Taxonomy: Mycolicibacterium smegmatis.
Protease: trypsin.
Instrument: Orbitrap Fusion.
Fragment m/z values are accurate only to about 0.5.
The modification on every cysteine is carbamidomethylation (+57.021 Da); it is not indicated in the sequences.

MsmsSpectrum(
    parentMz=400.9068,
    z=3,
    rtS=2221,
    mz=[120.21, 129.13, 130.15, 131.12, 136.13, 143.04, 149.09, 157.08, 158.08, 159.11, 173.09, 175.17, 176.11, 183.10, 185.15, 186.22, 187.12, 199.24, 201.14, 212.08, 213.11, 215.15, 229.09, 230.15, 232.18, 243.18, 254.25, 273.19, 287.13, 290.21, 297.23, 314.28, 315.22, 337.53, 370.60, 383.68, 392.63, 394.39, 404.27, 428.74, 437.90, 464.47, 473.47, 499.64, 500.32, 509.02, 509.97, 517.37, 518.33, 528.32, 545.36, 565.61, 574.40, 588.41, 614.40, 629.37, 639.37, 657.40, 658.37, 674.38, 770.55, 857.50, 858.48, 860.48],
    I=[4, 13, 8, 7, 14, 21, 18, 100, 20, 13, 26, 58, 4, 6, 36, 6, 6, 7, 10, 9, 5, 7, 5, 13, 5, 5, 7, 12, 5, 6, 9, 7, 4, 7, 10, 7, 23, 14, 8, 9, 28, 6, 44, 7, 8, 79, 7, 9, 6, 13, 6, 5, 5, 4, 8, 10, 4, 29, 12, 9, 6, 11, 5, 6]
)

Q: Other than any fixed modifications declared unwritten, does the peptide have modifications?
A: None to report.

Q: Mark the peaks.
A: 157.08: a2 or y1-H2O | 175.17: y1 | 185.15: b2 | 273.19: y4(2+) | 314.28: y2-NH3 | 394.39: y6(2+) | 437.90: y7(2+) | 473.47: y8(2+) | 509.02: y9(2+) | 528.32: y4-NH3 | 545.36: y4 | 565.61: y10(2+) | 657.40: y5-NH3 | 658.37: y5-NH3 M+1 | 674.38: y5 | 857.50: y7-NH3 | 858.48: y7-NH3 M+1

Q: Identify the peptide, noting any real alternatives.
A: ALAASIETLRR
Estimated probability: 99%